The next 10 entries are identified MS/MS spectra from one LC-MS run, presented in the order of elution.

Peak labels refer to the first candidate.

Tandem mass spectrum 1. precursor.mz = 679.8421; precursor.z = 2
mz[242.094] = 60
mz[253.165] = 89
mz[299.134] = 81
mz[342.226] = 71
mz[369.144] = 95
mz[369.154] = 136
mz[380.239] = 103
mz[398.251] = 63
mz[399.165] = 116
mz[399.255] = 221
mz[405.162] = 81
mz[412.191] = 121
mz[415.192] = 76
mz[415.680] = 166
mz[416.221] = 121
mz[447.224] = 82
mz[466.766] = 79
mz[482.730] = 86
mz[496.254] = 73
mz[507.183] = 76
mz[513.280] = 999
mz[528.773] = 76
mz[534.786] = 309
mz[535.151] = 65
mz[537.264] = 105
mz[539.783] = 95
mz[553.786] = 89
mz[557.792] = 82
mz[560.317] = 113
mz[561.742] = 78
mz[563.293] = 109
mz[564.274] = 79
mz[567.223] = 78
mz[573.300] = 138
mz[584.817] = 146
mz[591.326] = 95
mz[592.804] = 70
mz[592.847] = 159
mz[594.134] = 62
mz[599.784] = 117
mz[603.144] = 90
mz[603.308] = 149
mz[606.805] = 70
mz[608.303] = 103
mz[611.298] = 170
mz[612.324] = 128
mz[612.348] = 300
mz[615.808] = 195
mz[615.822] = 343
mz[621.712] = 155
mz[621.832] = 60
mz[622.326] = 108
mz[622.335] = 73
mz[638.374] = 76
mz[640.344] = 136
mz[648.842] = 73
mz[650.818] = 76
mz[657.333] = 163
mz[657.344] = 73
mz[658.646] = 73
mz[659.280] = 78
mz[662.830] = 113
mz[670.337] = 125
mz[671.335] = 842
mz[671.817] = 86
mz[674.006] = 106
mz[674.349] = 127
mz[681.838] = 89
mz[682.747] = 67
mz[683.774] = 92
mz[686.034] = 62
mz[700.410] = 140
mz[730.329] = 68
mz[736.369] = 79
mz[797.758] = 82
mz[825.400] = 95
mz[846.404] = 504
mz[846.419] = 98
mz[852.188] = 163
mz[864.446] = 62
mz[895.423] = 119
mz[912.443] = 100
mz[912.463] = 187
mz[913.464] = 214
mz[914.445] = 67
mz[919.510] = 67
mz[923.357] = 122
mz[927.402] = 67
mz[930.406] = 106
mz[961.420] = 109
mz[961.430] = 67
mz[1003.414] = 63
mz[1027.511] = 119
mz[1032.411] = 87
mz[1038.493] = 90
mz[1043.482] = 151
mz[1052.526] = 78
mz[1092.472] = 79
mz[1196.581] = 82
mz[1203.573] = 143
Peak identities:
447.224: y4+
846.404: y8+
961.430: y9+
398.251: b3+
513.280: b4+
612.348: b5+
912.463: b8+
534.786: b9++
563.293: b10++
606.805: b11++
659.280: y6-NH3+
415.192: y8-NH3++
253.165: b2-NH3+
380.239: b3-H2O+
496.254: b4-NH3+
895.423: b8-NH3+
671.335: precursor-NH3++
913.464: b8+ 13C
Possible sequences: {"RLQDVANDRGSQ": "almost certain, 99%"}
Monoisotopic mass: 1357.6698 Da

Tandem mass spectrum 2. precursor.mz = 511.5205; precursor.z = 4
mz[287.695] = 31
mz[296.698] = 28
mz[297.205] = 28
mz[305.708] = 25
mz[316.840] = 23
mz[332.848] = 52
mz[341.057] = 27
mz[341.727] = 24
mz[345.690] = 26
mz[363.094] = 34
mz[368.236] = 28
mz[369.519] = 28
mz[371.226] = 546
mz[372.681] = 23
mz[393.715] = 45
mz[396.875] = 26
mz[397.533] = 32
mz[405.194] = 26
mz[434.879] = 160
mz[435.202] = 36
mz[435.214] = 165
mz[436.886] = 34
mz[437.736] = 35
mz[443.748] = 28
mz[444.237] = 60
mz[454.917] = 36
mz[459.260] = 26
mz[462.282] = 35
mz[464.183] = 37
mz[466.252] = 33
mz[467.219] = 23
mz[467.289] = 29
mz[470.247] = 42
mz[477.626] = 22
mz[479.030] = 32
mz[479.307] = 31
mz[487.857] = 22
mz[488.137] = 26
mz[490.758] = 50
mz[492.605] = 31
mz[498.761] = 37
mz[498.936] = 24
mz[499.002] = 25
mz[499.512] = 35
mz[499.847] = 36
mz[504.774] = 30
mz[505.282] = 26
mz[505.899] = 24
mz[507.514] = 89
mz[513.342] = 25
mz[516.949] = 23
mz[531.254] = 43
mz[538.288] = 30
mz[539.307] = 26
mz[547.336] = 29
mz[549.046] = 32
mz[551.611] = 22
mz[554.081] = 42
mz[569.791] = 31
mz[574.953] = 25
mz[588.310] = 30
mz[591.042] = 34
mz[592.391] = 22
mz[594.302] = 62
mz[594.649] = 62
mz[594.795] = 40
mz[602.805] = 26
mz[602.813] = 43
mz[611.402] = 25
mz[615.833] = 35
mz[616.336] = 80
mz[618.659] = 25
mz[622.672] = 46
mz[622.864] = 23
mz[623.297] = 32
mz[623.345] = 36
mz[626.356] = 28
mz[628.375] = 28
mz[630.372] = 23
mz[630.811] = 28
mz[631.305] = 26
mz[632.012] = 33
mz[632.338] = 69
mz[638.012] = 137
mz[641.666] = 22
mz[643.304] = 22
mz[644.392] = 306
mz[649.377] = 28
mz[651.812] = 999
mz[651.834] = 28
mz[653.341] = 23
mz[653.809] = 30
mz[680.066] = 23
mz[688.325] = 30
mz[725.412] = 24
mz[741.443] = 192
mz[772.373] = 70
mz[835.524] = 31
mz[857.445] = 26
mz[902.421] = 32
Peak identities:
547.336: y4+
644.392: y5+
741.443: y6+
371.226: y6++
531.254: b5+
393.715: b7++
444.237: b8++
594.302: b10++
651.812: b11++
434.879: b11+++
551.611: b14+++
632.012: b16+++
569.791: y9-H2O++
643.304: b11-NH3++
479.307: internal PPRK
592.391: internal PPRKL
435.214: b11+++ 13C
Possible sequences: {"SSRAEVRTHYDPPRKLM": "almost certain, 99%"}
Monoisotopic mass: 2042.0480 Da

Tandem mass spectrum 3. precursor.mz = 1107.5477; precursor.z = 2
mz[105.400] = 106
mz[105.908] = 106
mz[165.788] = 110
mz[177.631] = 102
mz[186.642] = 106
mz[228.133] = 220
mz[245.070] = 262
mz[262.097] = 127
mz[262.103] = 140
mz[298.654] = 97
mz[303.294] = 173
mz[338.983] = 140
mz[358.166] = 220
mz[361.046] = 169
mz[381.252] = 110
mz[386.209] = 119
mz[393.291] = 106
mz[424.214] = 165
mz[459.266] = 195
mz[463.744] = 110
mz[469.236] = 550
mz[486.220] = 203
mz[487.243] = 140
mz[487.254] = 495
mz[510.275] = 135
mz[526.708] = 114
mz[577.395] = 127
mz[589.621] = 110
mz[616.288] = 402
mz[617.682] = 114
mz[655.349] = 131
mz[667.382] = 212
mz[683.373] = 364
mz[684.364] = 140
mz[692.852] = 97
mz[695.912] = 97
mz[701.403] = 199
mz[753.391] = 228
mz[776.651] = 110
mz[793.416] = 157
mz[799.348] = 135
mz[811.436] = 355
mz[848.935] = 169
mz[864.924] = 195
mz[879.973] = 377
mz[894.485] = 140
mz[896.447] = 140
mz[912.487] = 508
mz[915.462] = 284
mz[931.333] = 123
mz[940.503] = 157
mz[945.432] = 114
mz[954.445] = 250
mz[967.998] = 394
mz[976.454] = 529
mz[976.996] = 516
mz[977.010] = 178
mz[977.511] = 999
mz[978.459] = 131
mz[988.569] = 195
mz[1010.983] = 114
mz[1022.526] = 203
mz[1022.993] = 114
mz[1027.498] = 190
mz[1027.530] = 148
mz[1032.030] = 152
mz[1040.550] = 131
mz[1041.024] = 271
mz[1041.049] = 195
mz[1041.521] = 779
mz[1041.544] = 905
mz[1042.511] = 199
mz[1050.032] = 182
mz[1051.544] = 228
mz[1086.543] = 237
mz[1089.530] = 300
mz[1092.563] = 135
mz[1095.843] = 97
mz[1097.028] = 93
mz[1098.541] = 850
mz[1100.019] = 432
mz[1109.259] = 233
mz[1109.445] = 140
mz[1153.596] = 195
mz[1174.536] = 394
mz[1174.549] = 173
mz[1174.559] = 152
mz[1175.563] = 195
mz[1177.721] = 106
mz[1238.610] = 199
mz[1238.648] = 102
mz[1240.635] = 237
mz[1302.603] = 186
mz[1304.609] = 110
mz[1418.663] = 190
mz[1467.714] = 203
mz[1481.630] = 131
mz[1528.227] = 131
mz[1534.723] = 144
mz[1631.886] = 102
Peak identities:
262.103: y2+
976.454: y9+
1174.559: y11+
1302.603: y12+
386.209: b4+
487.254: b5+
683.373: b7+
811.436: b8+
912.487: b9+
1040.550: b10+
1238.648: b12+
976.996: b19++
1041.024: b20++
1042.511: y20-NH3++
469.236: b5-H2O+
793.416: b8-H2O+
894.485: b9-H2O+
1022.526: b10-H2O+
967.998: b19-H2O++
1032.030: b20-H2O++
1098.541: precursor-H2O++
1175.563: y11+ 13C
Possible sequences: {"LGSQTPVQTQPTPKDSSTVQD": "highly likely, 90%"}
Monoisotopic mass: 2213.0812 Da

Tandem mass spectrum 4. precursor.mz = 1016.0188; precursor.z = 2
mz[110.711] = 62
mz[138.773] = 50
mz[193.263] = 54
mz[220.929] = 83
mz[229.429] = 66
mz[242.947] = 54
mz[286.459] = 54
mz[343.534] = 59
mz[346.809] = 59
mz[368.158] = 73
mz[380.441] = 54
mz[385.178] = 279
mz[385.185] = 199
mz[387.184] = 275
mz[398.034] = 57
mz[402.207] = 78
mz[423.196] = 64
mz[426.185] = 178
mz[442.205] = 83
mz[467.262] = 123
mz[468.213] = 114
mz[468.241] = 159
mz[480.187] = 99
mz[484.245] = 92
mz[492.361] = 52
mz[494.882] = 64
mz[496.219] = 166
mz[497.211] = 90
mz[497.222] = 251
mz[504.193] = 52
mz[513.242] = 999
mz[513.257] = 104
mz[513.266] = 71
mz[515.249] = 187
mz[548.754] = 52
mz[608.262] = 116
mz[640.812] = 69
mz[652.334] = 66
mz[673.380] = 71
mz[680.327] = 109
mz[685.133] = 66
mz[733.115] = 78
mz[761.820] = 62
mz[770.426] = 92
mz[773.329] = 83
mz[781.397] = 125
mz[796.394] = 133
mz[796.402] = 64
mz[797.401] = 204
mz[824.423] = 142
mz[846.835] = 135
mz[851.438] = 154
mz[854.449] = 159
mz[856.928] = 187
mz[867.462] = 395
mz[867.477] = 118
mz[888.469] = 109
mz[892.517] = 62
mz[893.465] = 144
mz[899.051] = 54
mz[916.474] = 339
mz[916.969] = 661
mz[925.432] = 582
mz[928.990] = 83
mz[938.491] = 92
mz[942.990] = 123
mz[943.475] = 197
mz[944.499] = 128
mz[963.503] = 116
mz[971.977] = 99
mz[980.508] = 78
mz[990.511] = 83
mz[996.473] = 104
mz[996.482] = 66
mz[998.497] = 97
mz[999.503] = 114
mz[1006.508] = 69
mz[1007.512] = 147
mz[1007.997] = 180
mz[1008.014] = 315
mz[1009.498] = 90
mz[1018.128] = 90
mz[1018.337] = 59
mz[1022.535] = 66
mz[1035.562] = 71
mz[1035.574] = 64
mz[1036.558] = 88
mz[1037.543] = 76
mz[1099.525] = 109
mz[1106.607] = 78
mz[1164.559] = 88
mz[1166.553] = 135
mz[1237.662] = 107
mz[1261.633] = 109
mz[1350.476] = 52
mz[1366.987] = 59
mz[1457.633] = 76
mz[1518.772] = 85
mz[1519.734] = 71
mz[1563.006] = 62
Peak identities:
770.426: y7+
867.462: y8+
938.491: y9+
1035.562: y10+
1106.607: y11+
1518.772: y15+
916.474: y19++
980.508: y20++
385.185: b5+
513.242: b6+
796.394: b9+
925.432: b10+
996.473: b11+
1164.559: b13+
1261.633: b14+
856.928: b18++
942.990: b20++
971.977: y20-NH3++
368.158: b5-NH3+
496.219: b6-NH3+
797.401: b17-H2O++
1007.512: precursor-NH3++
916.969: y19++ 13C
1008.014: precursor-NH3++ 13C
1036.558: y10+ 13C
Possible sequences: {"AQGGAQPSVEAPAPPRPTATQ": "almost certain, 99%"}
Monoisotopic mass: 2030.0181 Da

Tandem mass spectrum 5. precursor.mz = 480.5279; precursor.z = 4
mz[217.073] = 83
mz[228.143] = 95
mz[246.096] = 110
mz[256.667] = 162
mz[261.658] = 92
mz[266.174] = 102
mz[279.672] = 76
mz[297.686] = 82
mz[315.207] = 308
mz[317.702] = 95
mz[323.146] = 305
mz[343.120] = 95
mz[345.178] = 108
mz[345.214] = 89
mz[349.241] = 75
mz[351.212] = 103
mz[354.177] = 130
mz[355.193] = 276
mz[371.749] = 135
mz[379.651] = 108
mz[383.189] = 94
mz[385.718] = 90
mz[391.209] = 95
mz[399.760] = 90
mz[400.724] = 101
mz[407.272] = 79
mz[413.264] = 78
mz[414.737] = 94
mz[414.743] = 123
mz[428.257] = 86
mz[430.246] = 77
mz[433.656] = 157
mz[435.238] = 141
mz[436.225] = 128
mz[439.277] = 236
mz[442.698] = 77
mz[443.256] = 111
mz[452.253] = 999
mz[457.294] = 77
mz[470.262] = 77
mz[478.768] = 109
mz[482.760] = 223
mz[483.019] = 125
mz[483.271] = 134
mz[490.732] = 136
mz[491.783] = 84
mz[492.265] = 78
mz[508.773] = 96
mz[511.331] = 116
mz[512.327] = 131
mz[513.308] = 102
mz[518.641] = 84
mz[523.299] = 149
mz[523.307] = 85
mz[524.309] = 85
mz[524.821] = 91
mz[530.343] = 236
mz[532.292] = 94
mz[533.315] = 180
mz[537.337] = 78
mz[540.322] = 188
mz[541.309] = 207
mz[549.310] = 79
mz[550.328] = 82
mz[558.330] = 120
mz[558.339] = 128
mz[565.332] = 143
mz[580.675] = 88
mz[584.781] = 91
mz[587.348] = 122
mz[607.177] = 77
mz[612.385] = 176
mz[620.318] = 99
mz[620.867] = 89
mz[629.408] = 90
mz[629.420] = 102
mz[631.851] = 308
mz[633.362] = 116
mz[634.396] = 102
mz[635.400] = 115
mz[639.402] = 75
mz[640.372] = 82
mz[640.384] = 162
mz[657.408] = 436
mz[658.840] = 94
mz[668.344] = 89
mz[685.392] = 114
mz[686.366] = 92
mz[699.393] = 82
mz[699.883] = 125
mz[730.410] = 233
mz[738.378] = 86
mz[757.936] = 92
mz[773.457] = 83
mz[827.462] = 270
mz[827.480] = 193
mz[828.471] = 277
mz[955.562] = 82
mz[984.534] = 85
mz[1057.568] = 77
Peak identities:
633.362: y5+
730.410: y6+
827.462: y7+
482.760: y8++
631.851: y11++
457.294: b4+
558.339: b5+
279.672: b5++
657.408: b6+
955.562: b9+
439.277: b4-H2O+
540.322: b5-H2O+
541.309: b5-NH3+
639.402: b6-H2O+
640.372: b6-NH3+
699.393: b13-H2O++
699.883: b13-NH3++
530.343: a5+
629.408: a6+
323.146: internal ANH
452.253: internal PPEK
565.332: internal PEKPL
828.471: y7+ 13C
Possible sequences: {"KRATTVIANHPPEKPLF": "highly likely, 90%"}
Monoisotopic mass: 1918.0789 Da

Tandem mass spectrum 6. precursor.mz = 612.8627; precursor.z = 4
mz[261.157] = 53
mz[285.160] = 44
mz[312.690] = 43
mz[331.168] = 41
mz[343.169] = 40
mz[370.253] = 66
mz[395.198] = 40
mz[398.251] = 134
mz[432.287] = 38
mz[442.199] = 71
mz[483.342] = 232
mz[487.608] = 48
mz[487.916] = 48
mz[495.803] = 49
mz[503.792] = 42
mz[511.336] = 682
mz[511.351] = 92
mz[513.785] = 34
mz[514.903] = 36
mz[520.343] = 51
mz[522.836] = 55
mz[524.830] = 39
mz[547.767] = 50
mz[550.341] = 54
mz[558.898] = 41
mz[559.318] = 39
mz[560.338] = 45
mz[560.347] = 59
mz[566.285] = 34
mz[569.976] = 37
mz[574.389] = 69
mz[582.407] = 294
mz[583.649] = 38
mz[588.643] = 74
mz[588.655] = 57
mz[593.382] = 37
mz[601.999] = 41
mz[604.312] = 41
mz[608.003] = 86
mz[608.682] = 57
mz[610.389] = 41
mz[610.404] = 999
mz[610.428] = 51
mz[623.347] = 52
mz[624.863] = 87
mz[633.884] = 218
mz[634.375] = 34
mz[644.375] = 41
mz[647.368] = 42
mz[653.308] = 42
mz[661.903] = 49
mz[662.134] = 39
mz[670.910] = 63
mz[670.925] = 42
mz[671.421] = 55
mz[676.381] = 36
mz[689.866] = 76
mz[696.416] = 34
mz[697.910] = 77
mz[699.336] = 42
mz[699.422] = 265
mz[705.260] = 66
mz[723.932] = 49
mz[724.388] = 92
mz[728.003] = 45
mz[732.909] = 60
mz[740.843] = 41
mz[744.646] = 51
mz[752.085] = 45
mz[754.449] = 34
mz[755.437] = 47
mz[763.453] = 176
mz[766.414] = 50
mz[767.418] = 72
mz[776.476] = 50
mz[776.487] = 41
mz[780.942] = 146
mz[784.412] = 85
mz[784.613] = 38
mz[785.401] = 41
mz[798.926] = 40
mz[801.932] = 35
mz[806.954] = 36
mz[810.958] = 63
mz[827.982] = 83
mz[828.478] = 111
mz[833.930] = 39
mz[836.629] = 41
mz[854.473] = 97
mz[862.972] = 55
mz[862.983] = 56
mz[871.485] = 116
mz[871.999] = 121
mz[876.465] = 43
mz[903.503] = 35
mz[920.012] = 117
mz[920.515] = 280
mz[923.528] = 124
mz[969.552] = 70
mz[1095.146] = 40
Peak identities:
520.343: y4+
550.341: y9++
670.910: y12++
699.422: y13++
763.453: y14++
827.982: y15++
871.485: y16++
920.012: y17++
969.552: y18++
398.251: b3+
511.336: b4+
610.404: b5+
923.528: b8+
261.157: y2-H2O+
633.884: y11-NH3++
661.903: y12-H2O++
754.449: y14-H2O++
862.972: y16-NH3++
593.382: b5-NH3+
776.476: b7-H2O+
370.253: a3+
483.342: a4+
582.407: a5+
828.478: y15++ 13C
Possible sequences: {"RQLIVPSEQGGALSRHAKKLFL": "highly likely, 90%"}
Monoisotopic mass: 2447.4125 Da

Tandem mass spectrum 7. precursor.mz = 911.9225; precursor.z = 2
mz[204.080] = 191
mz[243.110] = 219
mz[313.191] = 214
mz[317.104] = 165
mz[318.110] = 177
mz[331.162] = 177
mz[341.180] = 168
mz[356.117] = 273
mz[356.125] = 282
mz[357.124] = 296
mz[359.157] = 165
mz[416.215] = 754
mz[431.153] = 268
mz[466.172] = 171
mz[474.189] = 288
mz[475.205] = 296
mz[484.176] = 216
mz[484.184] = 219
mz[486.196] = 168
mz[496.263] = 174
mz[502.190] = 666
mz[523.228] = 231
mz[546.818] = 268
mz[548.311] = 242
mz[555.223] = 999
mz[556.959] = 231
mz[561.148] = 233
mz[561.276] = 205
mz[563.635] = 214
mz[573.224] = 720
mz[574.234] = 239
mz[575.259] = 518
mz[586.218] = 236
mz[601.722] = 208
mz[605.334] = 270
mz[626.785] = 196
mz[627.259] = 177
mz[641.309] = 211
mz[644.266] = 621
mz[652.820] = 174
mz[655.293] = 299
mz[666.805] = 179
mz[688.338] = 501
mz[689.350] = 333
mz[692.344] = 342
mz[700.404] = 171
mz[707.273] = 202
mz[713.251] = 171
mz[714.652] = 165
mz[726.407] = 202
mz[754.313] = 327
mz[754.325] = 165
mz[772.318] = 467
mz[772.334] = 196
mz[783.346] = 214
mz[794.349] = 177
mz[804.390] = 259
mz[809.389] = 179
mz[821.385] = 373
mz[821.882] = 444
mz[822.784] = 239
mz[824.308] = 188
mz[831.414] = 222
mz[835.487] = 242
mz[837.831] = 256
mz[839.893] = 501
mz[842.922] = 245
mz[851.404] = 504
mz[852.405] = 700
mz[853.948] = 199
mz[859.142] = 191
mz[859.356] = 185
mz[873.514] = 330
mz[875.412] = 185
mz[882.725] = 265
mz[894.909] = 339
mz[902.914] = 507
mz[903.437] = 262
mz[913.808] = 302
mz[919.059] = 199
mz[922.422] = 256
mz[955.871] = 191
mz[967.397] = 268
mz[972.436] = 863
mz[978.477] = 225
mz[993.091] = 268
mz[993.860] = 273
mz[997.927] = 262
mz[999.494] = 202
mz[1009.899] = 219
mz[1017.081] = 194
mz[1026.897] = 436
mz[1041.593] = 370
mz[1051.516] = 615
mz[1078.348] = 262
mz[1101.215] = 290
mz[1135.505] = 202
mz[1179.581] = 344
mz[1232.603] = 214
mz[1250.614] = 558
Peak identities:
575.259: y5+
688.338: y6+
851.404: y7+
1051.516: y9+
1179.581: y10+
1250.614: y11+
839.893: y17++
317.104: b4+
431.153: b6+
502.190: b7+
573.224: b8+
644.266: b9+
772.318: b10+
859.356: b11+
972.436: b12+
1135.505: b13+
821.385: b18++
1232.603: y11-H2O+
652.820: y12-NH3++
356.117: b5-H2O+
484.176: b7-H2O+
555.223: b8-H2O+
754.313: b10-H2O+
902.914: precursor-H2O++
821.882: b18++ 13C
Possible sequences: {"GSGDGGAAAQSLYIANHAY": "almost certain, 99%"}
Monoisotopic mass: 1821.8282 Da

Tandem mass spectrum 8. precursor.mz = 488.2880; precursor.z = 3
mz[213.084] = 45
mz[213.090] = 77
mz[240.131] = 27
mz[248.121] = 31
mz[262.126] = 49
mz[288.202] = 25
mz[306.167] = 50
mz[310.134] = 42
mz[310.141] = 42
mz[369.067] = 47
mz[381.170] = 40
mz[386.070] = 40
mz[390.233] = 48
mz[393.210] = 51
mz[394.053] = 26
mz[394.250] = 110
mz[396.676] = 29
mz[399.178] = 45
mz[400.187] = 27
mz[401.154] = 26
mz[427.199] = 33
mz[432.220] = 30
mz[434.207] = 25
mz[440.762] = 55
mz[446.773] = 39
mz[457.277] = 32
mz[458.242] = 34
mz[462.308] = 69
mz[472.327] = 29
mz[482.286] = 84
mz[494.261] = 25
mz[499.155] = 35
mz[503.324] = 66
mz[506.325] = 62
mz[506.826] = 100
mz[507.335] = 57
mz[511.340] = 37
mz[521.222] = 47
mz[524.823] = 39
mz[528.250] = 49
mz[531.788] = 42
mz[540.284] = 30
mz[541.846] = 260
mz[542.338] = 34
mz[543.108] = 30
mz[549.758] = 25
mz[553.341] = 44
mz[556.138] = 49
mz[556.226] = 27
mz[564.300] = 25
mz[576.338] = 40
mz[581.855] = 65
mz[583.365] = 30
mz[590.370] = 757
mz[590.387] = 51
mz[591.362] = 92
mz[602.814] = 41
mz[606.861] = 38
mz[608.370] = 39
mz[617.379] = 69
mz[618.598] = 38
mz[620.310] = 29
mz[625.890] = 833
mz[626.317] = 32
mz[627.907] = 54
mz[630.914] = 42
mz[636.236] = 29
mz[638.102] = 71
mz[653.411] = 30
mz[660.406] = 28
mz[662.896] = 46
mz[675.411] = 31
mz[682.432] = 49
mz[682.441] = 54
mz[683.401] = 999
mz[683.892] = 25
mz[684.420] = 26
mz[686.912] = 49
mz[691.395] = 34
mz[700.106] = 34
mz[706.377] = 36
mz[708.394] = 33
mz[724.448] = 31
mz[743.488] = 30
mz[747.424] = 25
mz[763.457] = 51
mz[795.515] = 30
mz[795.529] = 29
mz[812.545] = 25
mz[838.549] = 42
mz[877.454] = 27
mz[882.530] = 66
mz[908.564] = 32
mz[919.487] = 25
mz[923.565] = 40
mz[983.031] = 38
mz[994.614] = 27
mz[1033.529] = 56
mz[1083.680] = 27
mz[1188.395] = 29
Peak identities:
288.202: y2+
472.327: y4+
812.545: y7+
506.325: y9++
541.846: y10++
590.370: y11++
625.890: y12++
683.401: y13++
213.090: b2+
381.170: b4+
531.788: b11++
682.432: y6-NH3+
795.515: y7-NH3+
923.565: y8-NH3+
994.614: y9-NH3+
581.855: y11-NH3++
617.379: y12-NH3++
434.207: b5-H2O+
482.286: precursor-H2O+++
Possible sequences: {"PDAPAAQLARALLR": "almost certain, 99%"}
Monoisotopic mass: 1461.8416 Da

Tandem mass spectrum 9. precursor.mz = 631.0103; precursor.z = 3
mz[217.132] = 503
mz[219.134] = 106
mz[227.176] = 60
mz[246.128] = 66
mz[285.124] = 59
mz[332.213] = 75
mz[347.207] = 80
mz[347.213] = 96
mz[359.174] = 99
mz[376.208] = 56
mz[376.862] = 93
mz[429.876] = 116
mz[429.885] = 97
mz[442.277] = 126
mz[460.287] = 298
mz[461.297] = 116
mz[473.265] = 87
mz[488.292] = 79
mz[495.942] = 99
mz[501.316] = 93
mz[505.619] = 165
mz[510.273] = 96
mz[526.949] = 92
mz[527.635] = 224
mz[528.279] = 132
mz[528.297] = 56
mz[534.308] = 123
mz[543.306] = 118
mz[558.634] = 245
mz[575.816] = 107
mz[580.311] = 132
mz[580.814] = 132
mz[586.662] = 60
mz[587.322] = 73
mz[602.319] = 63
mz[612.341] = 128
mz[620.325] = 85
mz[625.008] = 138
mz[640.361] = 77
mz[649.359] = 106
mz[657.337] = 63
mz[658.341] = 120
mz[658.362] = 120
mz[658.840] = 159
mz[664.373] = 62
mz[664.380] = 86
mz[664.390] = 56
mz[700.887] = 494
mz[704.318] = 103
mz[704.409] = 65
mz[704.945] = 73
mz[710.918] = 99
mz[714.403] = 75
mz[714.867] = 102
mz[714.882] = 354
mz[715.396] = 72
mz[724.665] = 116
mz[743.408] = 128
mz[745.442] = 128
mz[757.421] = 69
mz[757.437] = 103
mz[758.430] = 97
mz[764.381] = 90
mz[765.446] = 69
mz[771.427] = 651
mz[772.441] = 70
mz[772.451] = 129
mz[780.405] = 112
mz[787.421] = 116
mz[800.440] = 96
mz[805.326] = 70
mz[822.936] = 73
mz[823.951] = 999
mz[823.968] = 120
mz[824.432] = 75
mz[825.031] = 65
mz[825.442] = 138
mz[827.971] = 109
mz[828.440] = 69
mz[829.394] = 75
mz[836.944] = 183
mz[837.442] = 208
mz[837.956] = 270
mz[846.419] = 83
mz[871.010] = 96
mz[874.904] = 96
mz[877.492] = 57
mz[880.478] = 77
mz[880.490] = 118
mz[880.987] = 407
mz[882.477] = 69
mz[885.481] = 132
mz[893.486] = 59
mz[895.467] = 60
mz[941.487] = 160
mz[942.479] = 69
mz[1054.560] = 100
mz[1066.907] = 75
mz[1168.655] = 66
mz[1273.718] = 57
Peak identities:
219.134: y2+
332.213: y3+
745.442: y7+
580.311: y10++
823.951: y15++
880.490: y16++
359.174: b4+
895.467: b8+
780.405: b14++
836.944: b15++
893.486: b16++
714.403: b7-H2O+
657.337: b12-H2O++
828.440: b15-NH3++
625.008: precursor-H2O+++
580.814: y10++ 13C
837.442: b15++ 13C
Possible sequences: {"MIGGLFIYNHKGEVLIS": "almost certain, 99%"}
Monoisotopic mass: 1890.0073 Da

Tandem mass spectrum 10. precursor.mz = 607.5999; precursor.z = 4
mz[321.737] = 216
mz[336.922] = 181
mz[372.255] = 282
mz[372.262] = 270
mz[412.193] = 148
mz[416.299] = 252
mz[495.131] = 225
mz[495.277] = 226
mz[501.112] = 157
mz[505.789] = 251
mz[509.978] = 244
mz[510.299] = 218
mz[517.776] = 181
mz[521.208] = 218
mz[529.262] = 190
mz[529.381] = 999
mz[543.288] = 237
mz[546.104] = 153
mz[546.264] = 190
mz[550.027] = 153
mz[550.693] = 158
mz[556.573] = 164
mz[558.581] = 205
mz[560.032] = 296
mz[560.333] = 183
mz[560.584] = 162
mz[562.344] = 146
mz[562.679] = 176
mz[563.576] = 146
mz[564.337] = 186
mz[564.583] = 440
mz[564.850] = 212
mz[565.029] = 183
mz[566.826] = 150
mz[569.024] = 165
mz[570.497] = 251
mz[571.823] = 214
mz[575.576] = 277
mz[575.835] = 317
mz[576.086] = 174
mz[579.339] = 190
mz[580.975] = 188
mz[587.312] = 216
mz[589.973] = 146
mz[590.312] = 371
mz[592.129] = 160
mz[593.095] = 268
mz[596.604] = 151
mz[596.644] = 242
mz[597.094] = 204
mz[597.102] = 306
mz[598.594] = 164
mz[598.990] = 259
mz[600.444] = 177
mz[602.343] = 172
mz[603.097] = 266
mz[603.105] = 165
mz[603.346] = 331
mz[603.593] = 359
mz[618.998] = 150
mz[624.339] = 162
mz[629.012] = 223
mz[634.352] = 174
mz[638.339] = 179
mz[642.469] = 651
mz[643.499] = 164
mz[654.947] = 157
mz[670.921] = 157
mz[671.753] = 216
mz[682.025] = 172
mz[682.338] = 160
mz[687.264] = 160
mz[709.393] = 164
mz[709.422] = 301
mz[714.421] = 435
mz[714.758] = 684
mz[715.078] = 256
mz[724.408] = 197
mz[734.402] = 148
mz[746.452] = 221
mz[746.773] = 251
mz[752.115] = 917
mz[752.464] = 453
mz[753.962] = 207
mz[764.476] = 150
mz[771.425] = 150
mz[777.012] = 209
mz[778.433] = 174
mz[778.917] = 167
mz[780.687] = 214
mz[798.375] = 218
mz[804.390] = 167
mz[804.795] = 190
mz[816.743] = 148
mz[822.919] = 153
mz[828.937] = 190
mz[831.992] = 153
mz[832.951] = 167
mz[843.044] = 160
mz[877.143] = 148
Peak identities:
416.299: y3+
529.381: y4+
642.469: y5+
321.737: y5++
372.262: y6++
509.978: y12+++
714.421: y17+++
752.115: y18+++
564.337: y18++++
771.425: b6+
603.097: precursor-H2O++++
603.346: precursor-NH3++++
543.288: internal RKEE
564.583: y18++++ 13C
603.593: precursor-NH3++++ 13C
714.758: y17+++ 13C
Possible sequences: {"[Acetyl]-MLSRLQELRKEEETLLRLK": "highly likely, 90%"}
Monoisotopic mass: 2426.3679 Da

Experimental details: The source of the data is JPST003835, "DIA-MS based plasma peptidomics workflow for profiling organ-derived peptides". The sample derives from Mus musculus. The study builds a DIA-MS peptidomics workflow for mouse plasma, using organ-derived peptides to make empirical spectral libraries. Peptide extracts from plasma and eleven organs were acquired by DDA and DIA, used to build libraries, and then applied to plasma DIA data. Conditions of this sample: material: cerebellum; extract: endogenous peptide extract. Enzyme: none (no digestion step). For these measurements the instrument was timsTOF HT.